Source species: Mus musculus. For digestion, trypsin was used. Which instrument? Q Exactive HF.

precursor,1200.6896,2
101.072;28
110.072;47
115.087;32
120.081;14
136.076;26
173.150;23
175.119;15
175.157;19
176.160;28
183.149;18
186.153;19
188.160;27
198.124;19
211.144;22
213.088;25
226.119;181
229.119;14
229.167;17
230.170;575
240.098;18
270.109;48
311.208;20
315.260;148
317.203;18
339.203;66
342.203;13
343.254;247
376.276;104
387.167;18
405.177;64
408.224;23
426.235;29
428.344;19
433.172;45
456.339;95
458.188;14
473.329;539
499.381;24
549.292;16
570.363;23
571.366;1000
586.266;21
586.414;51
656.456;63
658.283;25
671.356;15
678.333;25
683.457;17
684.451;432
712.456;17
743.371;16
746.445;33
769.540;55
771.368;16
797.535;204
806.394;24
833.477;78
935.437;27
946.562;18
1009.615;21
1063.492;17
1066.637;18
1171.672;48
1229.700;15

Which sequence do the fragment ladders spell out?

In neutral form, the 2+ precursor at m/z 1200.6896 has a mass of 2399.365 Da.

y ions: C-terminus first, starting mass water plus a proton (19.018):
y1 376.276: +357.258 = K(+229.16)
y2 473.329: +97.053 = P
y3 586.414: +113.085 = L/I
y4 746.445: +160.031 = C(+57.02)
y5 833.477: +87.032 = S
y6 946.562: +113.085 = L/I
y8 1171.672: +225.110 = a gap that could be P + Q
How far from the last y ion to MH+? 1228.70 = unidentified residues

b series, read from the N-terminus, beginning at a proton (1.007):
b1 343.254: +342.247 = L/I with the terminal +229.16
b2 456.339: +113.085 = L/I
b3 571.366: +115.027 = D
b4 684.451: +113.085 = L/I
b5 797.535: +113.084 = L/I
b7 1009.615: +212.080 = a gap that could be D + P
b8 1066.637: +57.022 = G
b9 1229.700: +163.063 = Y

Putting the steps together: [TMT6plex]-LLDLL[gap 212.080]GY[gap 225.110]LSC[Carbamidomethyl]LPK[TMT6plex]. This is not a full sequence. I and L are not distinguished.

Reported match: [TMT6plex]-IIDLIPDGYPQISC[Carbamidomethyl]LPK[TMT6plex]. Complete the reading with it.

212.080 Da is PD, whose residues add up to 212.080.
225.110 Da is PQ, whose residues add up to 225.111.
Whole peptide: calculated 2399.354 Da, measured 2399.365.

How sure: 0.99
Assignments: 571.366 -> b(3), 230.170 -> cleaved tag, 473.329 -> y(2), 684.451 -> b(4), 343.254 -> b(1), 797.535 -> b(5), 226.119 -> int. PQ, 315.260 -> a(1), 376.276 -> y(1), 456.339 -> b(2), 833.477 -> y(5), 339.203 -> int. PQI, 656.456 -> a(4), 769.540 -> a(5), 586.414 -> y(3), 270.109 -> int. PDG, 1171.672 -> y(8), 433.172 -> int. PDGY, 746.445 -> y(4), 426.235 -> int. PQIS, 101.072 -> Q immonium, 136.076 -> Y immonium, 658.283 -> int. PDGYPQ, 213.088 -> int. PD, 211.144 -> int. IP, 586.266 -> int. PQISC[Carbamidomethyl], 1009.615 -> b(7), 198.124 -> int. PQ-CO, 428.344 -> a(2), 1066.637 -> b(8), 946.562 -> y(6), 183.149 -> int. IP-CO, 1229.700 -> b(9), 229.119 -> int. ID, 342.203 -> int. IDL